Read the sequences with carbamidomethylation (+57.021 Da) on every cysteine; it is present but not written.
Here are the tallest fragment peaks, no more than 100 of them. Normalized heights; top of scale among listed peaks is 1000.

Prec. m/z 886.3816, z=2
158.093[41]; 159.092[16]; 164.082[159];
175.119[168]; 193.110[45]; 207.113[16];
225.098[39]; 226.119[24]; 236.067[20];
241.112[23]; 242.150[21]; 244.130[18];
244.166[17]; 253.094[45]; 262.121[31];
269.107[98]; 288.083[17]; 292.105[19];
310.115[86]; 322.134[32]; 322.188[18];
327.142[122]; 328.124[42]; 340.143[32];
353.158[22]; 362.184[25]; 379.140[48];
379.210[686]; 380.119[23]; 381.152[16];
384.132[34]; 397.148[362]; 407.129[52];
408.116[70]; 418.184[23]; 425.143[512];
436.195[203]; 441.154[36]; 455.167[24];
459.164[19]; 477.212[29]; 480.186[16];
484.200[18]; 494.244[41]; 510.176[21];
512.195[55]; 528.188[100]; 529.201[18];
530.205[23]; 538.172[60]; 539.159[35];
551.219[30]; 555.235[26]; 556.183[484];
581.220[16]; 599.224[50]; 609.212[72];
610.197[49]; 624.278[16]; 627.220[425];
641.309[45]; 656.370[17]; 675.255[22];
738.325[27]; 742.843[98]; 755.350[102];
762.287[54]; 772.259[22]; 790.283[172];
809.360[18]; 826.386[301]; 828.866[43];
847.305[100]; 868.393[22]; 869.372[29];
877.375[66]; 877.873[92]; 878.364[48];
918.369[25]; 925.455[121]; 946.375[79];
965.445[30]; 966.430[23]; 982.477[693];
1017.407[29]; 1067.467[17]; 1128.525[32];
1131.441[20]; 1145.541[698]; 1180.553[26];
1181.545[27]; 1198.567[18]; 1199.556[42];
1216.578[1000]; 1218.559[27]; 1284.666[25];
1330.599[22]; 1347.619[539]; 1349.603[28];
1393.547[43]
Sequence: N[Deamidated]GDHMAYGVANFDGFR
ID confidence: very high, 99%
Modified residues: deamidation on N1; Elemental formula: C77H106N22O25S; Precursor mass error: +3.7 ppm; Matched intensity: 84%; Bond coverage: 13 of 15; From protein: Uncharacterized protein (101746510, A0A8R2DMK0); Neutral mass: 1770.749 Da; Residues whose order the peaks leave open: G2-D3, F12-D13
Fragment assignments:
y1-NH3: 158.093
y1: 175.119
int(DH-CO): 225.098
int(HM-CO): 241.112
int(DH): 253.094
int(NF): 262.121
int(HM): 269.107
b3: 288.083
int(GDH): 310.115
y2: 322.188
int(HMA): 340.143
y3-NH3: 362.184
y3: 379.210
int(DHM): 384.132
a4: 397.148
b4-H2O: 407.129
b4-NH3: 408.116
b4: 425.143
int(GDHM): 441.154
y4-NH3: 477.212
a5: 528.188
b5-H2O: 538.172
b5-NH3: 539.159
b5: 556.183
a6: 599.224
b6-H2O: 609.212
b6-NH3: 610.197
y5-NH3: 624.278
b6: 627.220
y5: 641.309
y6-NH3: 738.325
y13(2+): 742.843
y6: 755.350
a7: 762.287
b7: 790.283
y7-NH3: 809.360
y7: 826.386
y15(2+): 828.866
b8: 847.305
precursor-H2O(2+): 877.375
precursor-NH3(2+): 877.873
y8: 925.455
b9: 946.375
y9-NH3: 965.445
y9: 982.477
b10: 1017.407
y10: 1145.541
y11-H2O: 1198.567
y11-NH3: 1199.556
y11: 1216.578
y12-NH3: 1330.599
y12: 1347.619
b13: 1393.547

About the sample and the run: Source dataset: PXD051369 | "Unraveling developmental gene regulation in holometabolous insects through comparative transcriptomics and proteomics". The sample was taken from Bombyx mori. Sample details: material: whole animal; time: pupa, day 3 post-pupation; stage: pupa. The sample was digested using trypsin. Fragmentation was carried out by HCD, with Orbitrap Exploris 480 as the instrument.